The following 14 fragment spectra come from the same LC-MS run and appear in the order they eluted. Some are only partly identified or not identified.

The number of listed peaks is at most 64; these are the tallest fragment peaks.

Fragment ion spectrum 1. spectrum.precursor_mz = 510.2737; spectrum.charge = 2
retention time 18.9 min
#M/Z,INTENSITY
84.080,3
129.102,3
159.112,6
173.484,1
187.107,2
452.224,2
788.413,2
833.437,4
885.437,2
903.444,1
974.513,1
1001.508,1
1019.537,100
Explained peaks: 1019.54: precursor, 159.11: a2, 833.44: y7, 84.08: K-NH3 immonium, 885.44: b8-NH3, 788.41: b7, 187.11: b2
Possible peptides:
* SVKKDETNV 0.80

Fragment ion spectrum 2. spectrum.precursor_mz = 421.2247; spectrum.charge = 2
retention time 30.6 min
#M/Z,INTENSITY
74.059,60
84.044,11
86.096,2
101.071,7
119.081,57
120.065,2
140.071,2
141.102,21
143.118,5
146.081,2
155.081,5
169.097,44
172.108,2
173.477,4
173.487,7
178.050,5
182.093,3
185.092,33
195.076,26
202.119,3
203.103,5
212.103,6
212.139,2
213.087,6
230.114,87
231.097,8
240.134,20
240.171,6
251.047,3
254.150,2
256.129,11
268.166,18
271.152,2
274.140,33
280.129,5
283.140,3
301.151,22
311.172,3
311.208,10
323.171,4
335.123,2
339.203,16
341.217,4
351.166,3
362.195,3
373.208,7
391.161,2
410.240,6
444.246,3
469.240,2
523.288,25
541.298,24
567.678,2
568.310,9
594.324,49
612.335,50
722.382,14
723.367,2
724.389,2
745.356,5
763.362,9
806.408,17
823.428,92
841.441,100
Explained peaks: no assignments
Possible peptides: not identified

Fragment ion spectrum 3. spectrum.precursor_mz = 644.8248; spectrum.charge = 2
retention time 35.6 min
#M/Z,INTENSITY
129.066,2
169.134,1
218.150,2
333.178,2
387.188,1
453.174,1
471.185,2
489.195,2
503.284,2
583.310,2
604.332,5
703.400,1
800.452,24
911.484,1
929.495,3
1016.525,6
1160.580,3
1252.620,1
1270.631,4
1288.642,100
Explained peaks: no assignments
Possible peptides: no confident match

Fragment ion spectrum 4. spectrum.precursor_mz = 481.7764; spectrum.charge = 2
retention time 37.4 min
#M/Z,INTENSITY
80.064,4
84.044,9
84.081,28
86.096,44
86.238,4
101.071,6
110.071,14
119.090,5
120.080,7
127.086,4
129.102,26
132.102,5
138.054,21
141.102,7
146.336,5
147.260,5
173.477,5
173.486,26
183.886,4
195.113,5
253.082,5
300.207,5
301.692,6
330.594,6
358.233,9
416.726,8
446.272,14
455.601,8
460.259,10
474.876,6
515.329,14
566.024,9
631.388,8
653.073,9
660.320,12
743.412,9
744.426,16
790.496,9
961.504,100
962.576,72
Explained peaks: no assignments
Possible peptides: no peptide assigned

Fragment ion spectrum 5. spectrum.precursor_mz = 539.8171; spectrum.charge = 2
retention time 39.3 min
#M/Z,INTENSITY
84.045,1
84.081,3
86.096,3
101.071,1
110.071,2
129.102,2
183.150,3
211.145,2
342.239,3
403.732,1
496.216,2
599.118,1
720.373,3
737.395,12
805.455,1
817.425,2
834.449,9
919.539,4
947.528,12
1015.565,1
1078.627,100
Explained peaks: 1078.63: precursor, 737.40: b6, 947.53: b8, 834.45: b7, 919.54: a8, 86.10: L/I immonium, 342.24: y3, 720.37: b6-NH3, 84.08: K-NH3 immonium, 817.43: b7-NH3, 496.22: int HETQ, 110.07: H immonium, 84.05: E-H2O immonium, 101.07: Q immonium
Possible peptides:
* KIHETQPLL 0.90

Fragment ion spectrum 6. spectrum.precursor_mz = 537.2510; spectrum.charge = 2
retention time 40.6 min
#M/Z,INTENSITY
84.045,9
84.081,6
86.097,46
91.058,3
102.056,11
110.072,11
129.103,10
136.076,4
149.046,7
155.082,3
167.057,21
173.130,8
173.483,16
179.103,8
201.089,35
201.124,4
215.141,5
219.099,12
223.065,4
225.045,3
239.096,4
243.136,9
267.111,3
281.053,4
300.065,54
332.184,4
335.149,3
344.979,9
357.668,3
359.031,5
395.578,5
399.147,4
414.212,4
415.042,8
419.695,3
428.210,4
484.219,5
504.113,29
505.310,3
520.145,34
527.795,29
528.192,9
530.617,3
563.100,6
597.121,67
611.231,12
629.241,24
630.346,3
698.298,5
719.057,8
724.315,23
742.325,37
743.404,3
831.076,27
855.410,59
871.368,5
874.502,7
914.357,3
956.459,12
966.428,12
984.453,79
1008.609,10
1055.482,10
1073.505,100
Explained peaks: 1073.51: precursor, 984.45: b8, 855.41: b7, 86.10: L/I immonium, 742.33: b6, 201.09: y2-H2O, 629.24: b5, 724.32: b6-H2O, 956.46: a8, 611.23: b5-H2O, 219.10: y2, 102.06: E immonium, 110.07: H immonium, 84.05: E-H2O immonium, 528.19: b4, 484.22: b8-NH3(2+), 332.18: y3, 428.21: b7(2+), 399.15: b3, 335.15: b3-CH4SO, 419.70: b7-NH3(2+)
Possible peptides:
* NM(ox)HETILEA 0.98

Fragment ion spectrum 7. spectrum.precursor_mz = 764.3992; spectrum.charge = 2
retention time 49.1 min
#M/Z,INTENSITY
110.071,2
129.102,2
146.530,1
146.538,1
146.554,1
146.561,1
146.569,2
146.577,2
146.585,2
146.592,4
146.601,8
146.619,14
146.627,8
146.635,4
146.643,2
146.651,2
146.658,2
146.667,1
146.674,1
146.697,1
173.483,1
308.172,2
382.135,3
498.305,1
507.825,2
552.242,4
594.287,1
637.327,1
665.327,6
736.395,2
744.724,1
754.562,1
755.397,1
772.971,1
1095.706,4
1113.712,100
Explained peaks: no assignments
Possible peptides: no confident match

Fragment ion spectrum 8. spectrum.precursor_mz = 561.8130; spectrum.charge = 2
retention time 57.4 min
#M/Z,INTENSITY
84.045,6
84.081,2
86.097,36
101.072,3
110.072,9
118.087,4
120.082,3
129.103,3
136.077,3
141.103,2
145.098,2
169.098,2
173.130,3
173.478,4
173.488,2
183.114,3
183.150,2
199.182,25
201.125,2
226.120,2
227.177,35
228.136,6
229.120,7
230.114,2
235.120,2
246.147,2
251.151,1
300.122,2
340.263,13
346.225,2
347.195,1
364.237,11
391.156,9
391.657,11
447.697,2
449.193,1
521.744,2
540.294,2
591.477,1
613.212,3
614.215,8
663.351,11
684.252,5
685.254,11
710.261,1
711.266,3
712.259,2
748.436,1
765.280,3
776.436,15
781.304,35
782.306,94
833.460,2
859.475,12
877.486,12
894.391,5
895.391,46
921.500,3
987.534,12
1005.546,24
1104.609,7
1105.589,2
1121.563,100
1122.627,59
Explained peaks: 1122.63: precursor, 86.10: L/I immonium, 227.18: b2, 199.18: a2, 1005.55: b9, 776.44: b7, 877.49: b8, 987.53: b9-H2O, 859.48: b8-H2O, 663.35: b6, 364.24: b3, 110.07: H immonium, 229.12: y2-NH3, 228.14: y2-H2O, 84.05: Q-NH3 immonium, 118.09: y1, 101.07: Q immonium, 246.15: y2, 300.12: int PSD, 346.23: b3-H2O, 748.44: a7, 347.20: y3
Possible peptides:
* ILHPSDITQV 0.98

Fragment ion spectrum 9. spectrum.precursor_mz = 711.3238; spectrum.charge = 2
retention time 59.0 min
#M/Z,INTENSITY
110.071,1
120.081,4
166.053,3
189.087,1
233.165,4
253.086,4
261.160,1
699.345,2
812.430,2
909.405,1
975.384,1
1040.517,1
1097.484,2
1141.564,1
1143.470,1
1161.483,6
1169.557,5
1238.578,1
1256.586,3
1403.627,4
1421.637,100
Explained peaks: no assignments
Possible peptides: no peptide assigned

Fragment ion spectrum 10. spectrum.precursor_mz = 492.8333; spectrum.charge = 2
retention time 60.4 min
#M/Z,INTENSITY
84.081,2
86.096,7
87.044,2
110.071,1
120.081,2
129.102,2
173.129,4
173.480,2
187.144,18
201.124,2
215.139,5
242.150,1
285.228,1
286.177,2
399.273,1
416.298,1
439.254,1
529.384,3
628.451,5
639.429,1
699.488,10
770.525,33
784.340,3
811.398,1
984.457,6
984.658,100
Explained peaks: 984.66: precursor, 770.53: y7, 187.14: a2, 699.49: y6, 86.10: L/I immonium, 215.14: b2, 628.45: y5, 286.18: b3, 84.08: K-NH3 immonium
Possible peptides:
* TLAALKLRV 0.80

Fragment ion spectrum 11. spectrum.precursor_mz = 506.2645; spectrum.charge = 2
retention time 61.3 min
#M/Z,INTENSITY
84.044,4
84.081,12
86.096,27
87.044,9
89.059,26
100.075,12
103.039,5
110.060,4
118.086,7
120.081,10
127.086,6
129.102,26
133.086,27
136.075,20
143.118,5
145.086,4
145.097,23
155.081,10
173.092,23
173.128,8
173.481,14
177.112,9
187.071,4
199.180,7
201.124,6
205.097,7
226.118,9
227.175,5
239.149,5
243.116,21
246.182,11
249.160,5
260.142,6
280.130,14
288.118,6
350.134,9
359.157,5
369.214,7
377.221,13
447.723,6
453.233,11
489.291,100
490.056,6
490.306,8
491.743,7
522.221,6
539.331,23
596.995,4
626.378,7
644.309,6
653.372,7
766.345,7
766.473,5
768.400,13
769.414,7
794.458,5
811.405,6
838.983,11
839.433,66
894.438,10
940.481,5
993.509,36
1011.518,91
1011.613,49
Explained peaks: no assignments
Possible peptides: no reliable match

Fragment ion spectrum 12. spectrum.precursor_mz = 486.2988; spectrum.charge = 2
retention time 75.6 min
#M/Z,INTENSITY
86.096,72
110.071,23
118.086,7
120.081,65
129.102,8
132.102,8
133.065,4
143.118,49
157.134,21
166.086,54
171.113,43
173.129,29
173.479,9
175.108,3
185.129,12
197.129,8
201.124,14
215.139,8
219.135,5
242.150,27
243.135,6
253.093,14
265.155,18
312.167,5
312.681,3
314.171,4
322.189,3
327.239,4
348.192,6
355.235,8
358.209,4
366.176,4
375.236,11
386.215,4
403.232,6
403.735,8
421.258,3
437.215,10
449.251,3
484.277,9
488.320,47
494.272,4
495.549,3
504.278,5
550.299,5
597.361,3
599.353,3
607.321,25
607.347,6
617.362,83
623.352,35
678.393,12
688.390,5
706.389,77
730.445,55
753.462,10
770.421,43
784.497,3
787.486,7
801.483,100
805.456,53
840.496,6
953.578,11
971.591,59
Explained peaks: 801.48: y7, 617.36: y5, 86.10: L/I immonium, 971.59: precursor, 730.45: y6, 143.12: a2, 488.32: y4, 171.11: b2, 242.15: b3, 157.13: int LA-CO, 201.12: y2-H2O, 185.13: int LA, 375.24: y3, 753.46: b7, 484.28: b5, 355.24: b4, 132.10: y1, 215.14: int LE-CO, 840.50: b8, 243.14: int LE, 219.14: y2, 358.21: y3-NH3, 327.24: a4, 314.17: int ALE, 597.36: b6, 599.35: y5-H2O
Possible peptides:
* GLALEIRSL 0.98

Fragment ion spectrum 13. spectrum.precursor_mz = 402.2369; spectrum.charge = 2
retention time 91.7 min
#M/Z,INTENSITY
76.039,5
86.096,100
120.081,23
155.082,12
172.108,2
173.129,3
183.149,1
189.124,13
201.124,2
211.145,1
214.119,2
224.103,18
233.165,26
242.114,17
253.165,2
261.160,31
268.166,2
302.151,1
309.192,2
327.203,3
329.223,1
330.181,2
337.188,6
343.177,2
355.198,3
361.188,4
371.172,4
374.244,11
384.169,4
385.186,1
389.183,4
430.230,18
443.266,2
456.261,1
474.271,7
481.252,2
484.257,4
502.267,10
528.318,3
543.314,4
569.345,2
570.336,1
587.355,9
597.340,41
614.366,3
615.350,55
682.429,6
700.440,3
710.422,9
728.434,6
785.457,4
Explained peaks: 86.10: L/I immonium, 615.35: b6, 597.34: b6-H2O, 261.16: b2, 233.17: a2, 120.08: F immonium, 430.23: y5, 224.10: int PGS-H2O, 242.11: int PGS, 189.12: y2, 155.08: int PG, 374.24: b3, 587.36: a6, 710.42: b7-H2O, 728.43: b7, 76.04: y1, 543.31: y6, 355.20: int LPGS, 700.44: a7, 528.32: b5, 173.13: int SL-CO, 268.17: int LPG, 201.12: int SL, 211.15: int LP, 183.15: int LP-CO
Possible peptides:
* FLLPGSLG 0.85

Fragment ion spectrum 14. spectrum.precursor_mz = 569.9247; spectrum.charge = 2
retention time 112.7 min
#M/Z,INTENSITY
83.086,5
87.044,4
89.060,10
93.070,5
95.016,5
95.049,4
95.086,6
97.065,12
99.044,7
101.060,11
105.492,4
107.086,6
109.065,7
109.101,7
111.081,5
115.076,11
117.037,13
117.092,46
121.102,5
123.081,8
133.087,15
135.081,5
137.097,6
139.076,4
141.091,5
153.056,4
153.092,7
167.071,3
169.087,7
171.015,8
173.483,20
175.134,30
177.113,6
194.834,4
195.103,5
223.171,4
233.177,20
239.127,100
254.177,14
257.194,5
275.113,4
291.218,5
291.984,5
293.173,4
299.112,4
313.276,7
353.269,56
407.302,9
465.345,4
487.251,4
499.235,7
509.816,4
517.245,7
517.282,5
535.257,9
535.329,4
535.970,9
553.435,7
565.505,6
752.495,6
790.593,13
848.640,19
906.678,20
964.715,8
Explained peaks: no assignments
Possible peptides: none found

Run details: Organism of origin: Homo sapiens. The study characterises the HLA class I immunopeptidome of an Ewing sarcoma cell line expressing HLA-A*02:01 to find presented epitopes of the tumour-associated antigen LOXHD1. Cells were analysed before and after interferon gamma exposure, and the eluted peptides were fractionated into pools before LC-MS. Conditions of this sample: run type: fraction series; strain: SK-N-MC expressing HLA-A*02:01; material: cells; health: Ewing sarcoma; treatment: untreated; extract: HLA class I peptides (bb7.2 immunoprecipitation); fraction: 8. The peptides went into the measurement without being digested by a protease. Instrument for these spectra: Orbitrap Fusion.